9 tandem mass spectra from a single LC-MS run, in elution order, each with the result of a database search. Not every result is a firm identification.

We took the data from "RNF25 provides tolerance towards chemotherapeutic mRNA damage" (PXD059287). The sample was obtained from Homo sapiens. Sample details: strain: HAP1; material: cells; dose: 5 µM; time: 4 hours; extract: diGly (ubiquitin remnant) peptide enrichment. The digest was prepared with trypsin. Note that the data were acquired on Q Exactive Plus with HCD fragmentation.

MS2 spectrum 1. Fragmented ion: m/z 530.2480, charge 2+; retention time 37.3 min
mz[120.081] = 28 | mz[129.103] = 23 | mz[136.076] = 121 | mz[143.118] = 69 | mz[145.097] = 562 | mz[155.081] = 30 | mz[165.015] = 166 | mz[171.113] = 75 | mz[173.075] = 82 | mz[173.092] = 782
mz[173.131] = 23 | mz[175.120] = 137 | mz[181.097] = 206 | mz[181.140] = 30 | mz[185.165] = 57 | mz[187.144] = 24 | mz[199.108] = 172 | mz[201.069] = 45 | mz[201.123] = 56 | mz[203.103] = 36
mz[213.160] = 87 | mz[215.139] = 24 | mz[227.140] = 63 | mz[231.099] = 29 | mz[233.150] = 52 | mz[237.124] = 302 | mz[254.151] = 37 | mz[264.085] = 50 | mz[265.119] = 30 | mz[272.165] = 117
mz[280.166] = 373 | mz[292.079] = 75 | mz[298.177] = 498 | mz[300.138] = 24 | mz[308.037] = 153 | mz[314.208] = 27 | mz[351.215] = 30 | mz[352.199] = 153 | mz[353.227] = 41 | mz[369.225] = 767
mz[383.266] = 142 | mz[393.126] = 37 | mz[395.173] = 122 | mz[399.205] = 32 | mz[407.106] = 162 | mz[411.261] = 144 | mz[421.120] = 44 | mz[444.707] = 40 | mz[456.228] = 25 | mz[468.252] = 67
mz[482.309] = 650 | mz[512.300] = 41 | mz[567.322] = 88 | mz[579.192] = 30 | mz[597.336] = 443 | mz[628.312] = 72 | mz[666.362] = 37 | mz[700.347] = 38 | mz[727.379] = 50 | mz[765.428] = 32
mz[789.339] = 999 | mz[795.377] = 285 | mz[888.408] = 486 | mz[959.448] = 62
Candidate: TYC[+125.0477]VDATR[+6.0201], probability 70%
Observed mass: 1058.481 Da
Explained peaks: 136.076 (immonium Y), 181.140 (y1), 237.124 (a2), 265.119 (b2), 353.227 (y3), 468.252 (y4), 567.322 (y5), 795.377 (y6)

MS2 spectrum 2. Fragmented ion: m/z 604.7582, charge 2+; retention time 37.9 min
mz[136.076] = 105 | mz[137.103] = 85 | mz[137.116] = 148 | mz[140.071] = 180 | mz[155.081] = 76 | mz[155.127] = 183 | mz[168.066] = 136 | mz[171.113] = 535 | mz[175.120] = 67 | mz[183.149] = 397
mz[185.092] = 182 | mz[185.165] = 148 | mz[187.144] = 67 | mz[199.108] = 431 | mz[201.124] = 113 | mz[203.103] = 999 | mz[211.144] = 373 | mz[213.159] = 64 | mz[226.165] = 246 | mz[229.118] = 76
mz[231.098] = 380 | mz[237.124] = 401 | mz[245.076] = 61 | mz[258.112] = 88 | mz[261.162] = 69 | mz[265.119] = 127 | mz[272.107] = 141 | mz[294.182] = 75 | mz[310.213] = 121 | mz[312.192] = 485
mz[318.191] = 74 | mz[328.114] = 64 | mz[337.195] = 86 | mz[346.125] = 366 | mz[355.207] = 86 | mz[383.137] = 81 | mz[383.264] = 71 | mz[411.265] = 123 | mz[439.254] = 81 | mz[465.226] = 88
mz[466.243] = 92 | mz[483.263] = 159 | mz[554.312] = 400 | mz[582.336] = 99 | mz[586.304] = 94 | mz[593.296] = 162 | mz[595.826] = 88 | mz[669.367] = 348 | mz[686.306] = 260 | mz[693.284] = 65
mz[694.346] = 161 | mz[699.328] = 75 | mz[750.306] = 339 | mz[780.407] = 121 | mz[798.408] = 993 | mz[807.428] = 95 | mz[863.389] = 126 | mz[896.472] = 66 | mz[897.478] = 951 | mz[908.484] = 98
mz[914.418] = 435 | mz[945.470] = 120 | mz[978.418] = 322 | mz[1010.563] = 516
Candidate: TEDLGC[+125.0477]M[+15.9949]YK[+8.0142], probability 90%
Observed mass: 1207.502 Da
Explained peaks: 136.076 (immonium Y), 137.116 (y1-H2O), 155.127 (y1), 203.103 (a2), 231.098 (b2), 318.191 (y2), 328.114 (b3-H2O), 346.125 (b3), 465.226 (y3), 686.306 (y5-CH4SO), 693.284 (y4), 750.306 (y5), 863.389 (y6), 914.418 (y7-CH4SO), 978.418 (y7)

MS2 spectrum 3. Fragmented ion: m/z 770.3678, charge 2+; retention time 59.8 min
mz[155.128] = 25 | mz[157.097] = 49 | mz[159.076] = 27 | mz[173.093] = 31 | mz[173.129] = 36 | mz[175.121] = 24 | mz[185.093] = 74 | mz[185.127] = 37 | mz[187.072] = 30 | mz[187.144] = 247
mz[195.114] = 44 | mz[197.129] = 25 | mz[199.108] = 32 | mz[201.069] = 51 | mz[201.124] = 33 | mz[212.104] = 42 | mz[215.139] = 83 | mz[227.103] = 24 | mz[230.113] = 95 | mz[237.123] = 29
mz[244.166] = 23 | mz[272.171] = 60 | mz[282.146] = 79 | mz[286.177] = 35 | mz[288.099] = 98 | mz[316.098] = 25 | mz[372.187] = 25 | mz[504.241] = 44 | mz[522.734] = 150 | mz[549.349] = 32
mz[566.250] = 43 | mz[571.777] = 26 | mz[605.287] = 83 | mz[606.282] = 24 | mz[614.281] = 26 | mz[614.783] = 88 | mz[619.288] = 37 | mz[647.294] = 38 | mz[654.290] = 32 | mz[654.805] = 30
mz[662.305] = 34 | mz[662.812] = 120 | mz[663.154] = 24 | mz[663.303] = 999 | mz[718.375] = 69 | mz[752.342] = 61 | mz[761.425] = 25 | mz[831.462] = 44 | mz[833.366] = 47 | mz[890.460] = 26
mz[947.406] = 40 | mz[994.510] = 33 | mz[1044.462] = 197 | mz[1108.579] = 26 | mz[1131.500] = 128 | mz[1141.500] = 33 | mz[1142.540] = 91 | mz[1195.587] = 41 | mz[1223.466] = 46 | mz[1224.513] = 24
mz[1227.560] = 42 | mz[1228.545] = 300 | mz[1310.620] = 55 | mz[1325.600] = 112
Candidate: TLPPSPNWYC[+125.0477]AR[+10.0083], probability 90%
Observed mass: 1538.721 Da
Explained peaks: 157.097 (PS-CO internal), 185.093 (PS internal), 185.127 (y1), 187.144 (a2), 195.114 (PP internal), 197.129 (b2-H2O), 212.104 (PN internal), 215.139 (b2), 282.146 (PPS internal), 522.734 (y7²⁺), 566.250 (y8²⁺), 614.783 (y9²⁺), 663.303 (y10²⁺), 833.366 (y5), 947.406 (y6), 1044.462 (y7), 1131.500 (y8), 1228.545 (y9), 1325.600 (y10)

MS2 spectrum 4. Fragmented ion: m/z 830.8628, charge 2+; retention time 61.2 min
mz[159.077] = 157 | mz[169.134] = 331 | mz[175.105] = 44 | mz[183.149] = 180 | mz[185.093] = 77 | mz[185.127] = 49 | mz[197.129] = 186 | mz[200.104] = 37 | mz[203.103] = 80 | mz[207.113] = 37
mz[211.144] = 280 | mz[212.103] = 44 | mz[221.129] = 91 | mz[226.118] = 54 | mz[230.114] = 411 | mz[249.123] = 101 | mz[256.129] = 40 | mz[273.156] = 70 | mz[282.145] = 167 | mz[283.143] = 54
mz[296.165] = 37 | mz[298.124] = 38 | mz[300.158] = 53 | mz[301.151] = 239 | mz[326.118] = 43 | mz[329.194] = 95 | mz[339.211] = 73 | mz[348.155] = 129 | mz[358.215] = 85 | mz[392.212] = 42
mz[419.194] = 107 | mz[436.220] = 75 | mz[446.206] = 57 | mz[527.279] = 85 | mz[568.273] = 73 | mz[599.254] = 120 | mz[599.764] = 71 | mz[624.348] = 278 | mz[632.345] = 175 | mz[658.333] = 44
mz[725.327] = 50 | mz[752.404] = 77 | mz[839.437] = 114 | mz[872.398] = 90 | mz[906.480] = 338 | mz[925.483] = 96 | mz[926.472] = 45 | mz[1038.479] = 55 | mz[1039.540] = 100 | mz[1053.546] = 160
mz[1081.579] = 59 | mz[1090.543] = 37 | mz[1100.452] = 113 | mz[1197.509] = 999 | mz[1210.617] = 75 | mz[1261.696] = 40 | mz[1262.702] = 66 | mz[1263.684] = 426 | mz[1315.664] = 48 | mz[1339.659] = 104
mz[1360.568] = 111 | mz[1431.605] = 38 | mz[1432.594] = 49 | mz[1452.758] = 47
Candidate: TGAAYPC[+125.0477]FC[+125.0477]SPQR[+10.0083], probability 90%
Observed mass: 1659.711 Da
Explained peaks: 159.077 (b2), 185.127 (y1), 200.104 (GAA internal), 212.103 (b3-H2O), 230.114 (b3), 273.156 (a4), 283.143 (b4-H2O), 301.151 (b4), 446.206 (b5-H2O), 599.254 (y8²⁺), 725.327 (y5), 872.398 (y6), 1100.452 (y7), 1197.509 (y8), 1360.568 (y9), 1431.605 (y10)

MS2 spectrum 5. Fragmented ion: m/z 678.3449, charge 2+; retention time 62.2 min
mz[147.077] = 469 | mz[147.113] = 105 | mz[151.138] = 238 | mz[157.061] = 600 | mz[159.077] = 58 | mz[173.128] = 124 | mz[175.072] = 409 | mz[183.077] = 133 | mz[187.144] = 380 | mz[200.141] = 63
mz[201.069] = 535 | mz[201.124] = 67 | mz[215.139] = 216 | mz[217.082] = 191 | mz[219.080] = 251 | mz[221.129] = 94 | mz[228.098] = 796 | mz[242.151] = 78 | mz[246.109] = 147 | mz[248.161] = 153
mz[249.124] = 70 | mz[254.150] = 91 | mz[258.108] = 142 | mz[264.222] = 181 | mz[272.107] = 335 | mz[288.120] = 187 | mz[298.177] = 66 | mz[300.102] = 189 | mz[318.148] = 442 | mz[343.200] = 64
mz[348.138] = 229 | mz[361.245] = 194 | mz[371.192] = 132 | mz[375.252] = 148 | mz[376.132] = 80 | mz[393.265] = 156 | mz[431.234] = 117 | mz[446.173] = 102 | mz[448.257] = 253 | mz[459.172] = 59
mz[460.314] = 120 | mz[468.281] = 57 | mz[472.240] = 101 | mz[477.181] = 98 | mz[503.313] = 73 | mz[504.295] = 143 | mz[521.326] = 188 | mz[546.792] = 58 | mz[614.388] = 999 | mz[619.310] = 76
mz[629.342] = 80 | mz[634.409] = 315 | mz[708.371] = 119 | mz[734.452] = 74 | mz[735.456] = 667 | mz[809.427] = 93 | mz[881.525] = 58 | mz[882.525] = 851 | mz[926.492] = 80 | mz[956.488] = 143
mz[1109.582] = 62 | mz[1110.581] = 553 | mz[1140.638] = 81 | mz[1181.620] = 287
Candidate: SSAC[+125.0477]FTLQELK[+4.0251], probability 90%
Observed mass: 1354.675 Da
Explained peaks: 147.077 (a2), 151.138 (y1), 157.061 (b2-H2O), 159.077 (SA internal), 175.072 (b2), 187.144 (TL-CO internal), 215.139 (TL internal), 221.129 (FT-CO internal), 228.098 (b3-H2O), 242.151 (LQ internal), 246.109 (b3), 249.124 (FT internal), 258.108 (QE internal), 264.222 (y2), 272.107 (AC[+125.0477]-CO internal), 300.102 (AC[+125.0477] internal), 343.200 (TLQ internal), 348.138 (C[+125.0477]F-CO internal), 371.192 (LQE internal), 375.252 (y3-H2O), 376.132 (C[+125.0477]F internal), 393.265 (y3), 459.172 (C[+125.0477]FT-H2O internal), 472.240 (TLQE internal), 477.181 (C[+125.0477]FT internal), 503.313 (y4-H2O), 504.295 (y4-NH3), 521.326 (y4), 546.792 (y8-H2O²⁺), 634.409 (y5), 735.456 (y6), 882.525 (y7), 1110.581 (y8), 1181.620 (y9)

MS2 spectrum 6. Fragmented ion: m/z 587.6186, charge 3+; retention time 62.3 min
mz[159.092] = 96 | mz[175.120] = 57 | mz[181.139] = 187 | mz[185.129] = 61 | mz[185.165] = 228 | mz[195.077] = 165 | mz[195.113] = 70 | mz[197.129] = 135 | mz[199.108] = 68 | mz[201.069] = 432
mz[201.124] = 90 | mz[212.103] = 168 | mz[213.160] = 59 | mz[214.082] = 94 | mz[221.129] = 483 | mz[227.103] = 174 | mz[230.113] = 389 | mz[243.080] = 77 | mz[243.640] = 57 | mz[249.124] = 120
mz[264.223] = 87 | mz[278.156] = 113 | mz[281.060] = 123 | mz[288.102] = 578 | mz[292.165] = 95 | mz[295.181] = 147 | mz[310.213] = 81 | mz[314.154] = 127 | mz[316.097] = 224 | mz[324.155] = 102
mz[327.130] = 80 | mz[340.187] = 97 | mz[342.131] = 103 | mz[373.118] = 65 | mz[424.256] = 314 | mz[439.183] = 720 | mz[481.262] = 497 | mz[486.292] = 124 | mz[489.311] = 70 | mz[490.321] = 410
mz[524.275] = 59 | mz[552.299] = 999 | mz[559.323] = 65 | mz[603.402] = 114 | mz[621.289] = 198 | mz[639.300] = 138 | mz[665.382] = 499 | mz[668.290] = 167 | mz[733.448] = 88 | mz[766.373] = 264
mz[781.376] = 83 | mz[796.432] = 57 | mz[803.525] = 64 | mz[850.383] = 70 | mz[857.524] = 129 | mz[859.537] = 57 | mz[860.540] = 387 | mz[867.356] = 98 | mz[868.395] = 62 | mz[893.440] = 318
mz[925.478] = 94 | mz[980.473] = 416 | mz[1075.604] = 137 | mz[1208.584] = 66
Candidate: TQPPEDISC[+125.0477]IAWNR[+6.0201], probability 90%
Observed mass: 1759.834 Da
Explained peaks: 159.092 (immonium W), 181.139 (y1), 212.103 (b2-H2O), 230.113 (b2), 278.156 (y2-NH3), 295.181 (y2), 324.155 (PPE internal), 342.131 (PED internal), 439.183 (PPED internal), 481.262 (y3), 552.299 (y4), 639.300 (PPEDIS internal), 665.382 (y5), 668.290 (b6), 766.373 (y12²⁺), 781.376 (b7), 893.440 (y6), 980.473 (y7), 1208.584 (y9)

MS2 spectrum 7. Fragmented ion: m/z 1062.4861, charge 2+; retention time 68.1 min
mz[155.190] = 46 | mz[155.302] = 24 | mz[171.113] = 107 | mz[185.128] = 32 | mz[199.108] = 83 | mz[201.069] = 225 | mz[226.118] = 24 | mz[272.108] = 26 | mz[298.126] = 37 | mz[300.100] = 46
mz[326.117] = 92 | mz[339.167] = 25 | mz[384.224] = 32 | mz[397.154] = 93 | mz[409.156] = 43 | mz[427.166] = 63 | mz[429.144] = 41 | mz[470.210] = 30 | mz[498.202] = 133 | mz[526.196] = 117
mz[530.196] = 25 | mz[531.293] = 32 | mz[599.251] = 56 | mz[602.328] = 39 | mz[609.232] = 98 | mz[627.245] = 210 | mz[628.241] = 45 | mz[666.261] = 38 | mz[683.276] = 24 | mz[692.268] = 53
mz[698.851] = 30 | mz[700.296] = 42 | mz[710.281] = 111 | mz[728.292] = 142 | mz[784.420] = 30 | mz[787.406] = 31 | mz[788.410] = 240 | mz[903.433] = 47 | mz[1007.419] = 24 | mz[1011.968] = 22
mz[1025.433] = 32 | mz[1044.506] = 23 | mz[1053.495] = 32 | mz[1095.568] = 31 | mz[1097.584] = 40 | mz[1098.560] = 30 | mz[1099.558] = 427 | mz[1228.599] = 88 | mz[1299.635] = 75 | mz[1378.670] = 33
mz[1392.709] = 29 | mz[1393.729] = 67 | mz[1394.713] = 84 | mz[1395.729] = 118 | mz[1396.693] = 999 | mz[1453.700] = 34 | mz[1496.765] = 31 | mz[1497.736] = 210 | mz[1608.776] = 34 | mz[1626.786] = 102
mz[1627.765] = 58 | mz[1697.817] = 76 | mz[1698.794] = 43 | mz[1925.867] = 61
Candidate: TPC[+125.0477]AETPAEPVDWAFAQR[+10.0083], probability 90%
Observed mass: 2122.958 Da
Explained peaks: 171.113 (a2), 185.128 (y1), 199.108 (b2), 272.108 (C[+125.0477]A-CO internal), 300.100 (C[+125.0477]A internal), 326.117 (PC[+125.0477] internal), 384.224 (y3), 397.154 (PC[+125.0477]A internal), 409.156 (b3-H2O), 427.166 (b3), 429.144 (C[+125.0477]AE internal), 470.210 (a4), 498.202 (b4), 526.196 (PC[+125.0477]AE internal), 530.196 (C[+125.0477]AET internal), 531.293 (y4), 599.251 (a5), 602.328 (y5), 609.232 (b5-H2O), 627.245 (b5), 698.851 (y12²⁺), 700.296 (a6), 710.281 (b6-H2O), 728.292 (b6), 788.410 (y6), 903.433 (y7), 1007.419 (b9-H2O), 1011.968 (y17²⁺), 1025.433 (b9), 1053.495 (parent-H2O²⁺), 1099.558 (y9), 1228.599 (y10), 1299.635 (y11), 1378.670 (y12-H2O), 1396.693 (y12), 1497.736 (y13), 1608.776 (y14-H2O), 1626.786 (y14), 1697.817 (y15), 1925.867 (y16)

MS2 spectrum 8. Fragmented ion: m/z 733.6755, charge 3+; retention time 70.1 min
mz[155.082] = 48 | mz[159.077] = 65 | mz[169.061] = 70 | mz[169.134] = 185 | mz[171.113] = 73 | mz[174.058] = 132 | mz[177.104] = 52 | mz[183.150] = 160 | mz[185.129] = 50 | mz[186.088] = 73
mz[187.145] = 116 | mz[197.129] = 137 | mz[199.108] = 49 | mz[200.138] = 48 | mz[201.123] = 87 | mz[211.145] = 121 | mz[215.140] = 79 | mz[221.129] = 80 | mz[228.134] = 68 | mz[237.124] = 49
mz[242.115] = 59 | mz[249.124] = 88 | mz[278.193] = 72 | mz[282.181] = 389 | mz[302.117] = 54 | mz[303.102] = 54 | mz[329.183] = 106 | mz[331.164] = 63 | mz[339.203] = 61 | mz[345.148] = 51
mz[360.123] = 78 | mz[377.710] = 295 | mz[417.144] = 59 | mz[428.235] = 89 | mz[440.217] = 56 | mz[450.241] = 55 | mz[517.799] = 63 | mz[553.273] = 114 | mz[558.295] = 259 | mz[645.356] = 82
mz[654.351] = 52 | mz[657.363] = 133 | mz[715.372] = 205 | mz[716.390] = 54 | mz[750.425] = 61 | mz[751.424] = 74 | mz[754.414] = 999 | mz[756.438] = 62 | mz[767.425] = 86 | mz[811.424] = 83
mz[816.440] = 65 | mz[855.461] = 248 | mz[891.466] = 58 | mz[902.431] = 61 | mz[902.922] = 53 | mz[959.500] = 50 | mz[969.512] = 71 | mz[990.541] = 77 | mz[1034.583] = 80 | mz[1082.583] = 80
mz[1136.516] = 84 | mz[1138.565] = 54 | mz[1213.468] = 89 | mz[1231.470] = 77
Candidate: TGQGC[+125.0477]EWTEGGITPVFEPR[+10.0083], probability 90%
Observed mass: 2198.005 Da
Explained peaks: 159.077 (b2), 169.134 (PV-CO internal), 171.113 (GI internal), 185.129 (y1), 186.088 (GQ internal), 187.145 (IT-CO internal), 197.129 (PV internal), 199.108 (TP internal), 215.140 (IT internal), 228.134 (GGI internal), 282.181 (y2), 329.183 (y5²⁺), 377.710 (y6²⁺), 428.235 (y7²⁺), 558.295 (y4), 657.363 (y5), 754.414 (y6), 855.461 (y7), 1082.583 (y10), 1213.468 (b11-H2O), 1231.470 (b11)

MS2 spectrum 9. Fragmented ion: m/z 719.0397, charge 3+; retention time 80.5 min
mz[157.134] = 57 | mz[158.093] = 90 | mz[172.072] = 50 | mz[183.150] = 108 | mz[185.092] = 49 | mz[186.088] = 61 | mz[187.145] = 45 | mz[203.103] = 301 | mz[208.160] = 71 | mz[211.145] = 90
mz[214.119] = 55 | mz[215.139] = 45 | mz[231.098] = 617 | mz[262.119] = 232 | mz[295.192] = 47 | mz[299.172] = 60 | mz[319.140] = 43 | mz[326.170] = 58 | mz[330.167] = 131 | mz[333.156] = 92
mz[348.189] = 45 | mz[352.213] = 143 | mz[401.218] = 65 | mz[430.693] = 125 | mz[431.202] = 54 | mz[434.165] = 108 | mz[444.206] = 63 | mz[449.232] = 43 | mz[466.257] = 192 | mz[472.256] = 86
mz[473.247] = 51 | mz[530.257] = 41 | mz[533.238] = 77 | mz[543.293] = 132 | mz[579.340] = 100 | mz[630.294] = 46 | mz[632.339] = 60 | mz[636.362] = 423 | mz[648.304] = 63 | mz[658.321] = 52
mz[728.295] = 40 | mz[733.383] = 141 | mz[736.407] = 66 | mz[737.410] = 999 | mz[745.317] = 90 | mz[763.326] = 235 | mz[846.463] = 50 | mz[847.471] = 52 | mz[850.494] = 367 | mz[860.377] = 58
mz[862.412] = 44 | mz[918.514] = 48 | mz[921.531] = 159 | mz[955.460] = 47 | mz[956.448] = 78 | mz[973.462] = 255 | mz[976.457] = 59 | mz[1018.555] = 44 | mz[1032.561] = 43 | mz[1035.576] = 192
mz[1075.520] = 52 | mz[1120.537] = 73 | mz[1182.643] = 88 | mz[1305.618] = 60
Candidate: TEVNGFDPLFNAITGLNGSGK(+4), probability 99%
Theoretical neutral mass: 2154.0895 Da | Backbone bonds with an ion: 17 of 20 | Observed mass: 2154.097 Da
Explained peaks: 158.093 (NA-CO internal), 172.072 (NG internal), 183.150 (PL-CO internal), 186.088 (NA internal), 187.145 (IT-CO internal), 203.103 (a2), 208.160 (y2), 211.145 (PL internal), 214.119 (VN internal), 215.139 (IT internal), 231.098 (b2), 262.119 (FN internal), 295.192 (y3), 299.172 (NAI internal), 319.140 (NGF internal), 326.170 (DPL internal), 330.167 (b3), 333.156 (FNA internal), 352.213 (y4), 434.165 (NGFD internal), 444.206 (b4), 449.232 (y5-NH3), 466.257 (y5), 472.256 (PLFN internal), 543.293 (PLFNA internal), 579.340 (y6), 630.294 (b6-H2O), 636.362 (y7), 648.304 (b6), 737.410 (y8), 745.317 (b7-H2O), 763.326 (b7), 850.494 (y9), 860.377 (b8), 921.531 (y10), 955.460 (b9-H2O), 973.462 (b9), 1018.555 (y11-NH3), 1035.576 (y11), 1120.537 (b10), 1182.643 (y12), 1305.618 (b12)